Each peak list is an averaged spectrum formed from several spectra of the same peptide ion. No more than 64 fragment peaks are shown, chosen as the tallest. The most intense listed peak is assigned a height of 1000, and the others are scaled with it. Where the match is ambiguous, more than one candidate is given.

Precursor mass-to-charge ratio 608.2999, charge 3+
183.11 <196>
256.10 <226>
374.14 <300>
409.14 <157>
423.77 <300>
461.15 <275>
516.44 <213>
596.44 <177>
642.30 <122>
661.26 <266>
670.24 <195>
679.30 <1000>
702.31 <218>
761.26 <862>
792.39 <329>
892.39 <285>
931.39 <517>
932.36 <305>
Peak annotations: 892.39 is y9 | 761.26 is b6 | 931.39 is b8 +LG | 516.44 is b9(2+) +T | 374.14 is y4-18 | 461.15 is y5-18 | 661.26 is y7-17 | 932.36 is b8 13C
Leading candidate: DELKDC(+57.02)LGTIAQSGTSK, probability 60%; else other, probability 40%

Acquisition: The sample comes from Zea mays. Fragmentation was carried out by HCD. Fragments were measured at unit resolution, so match them within 0.5 m/z.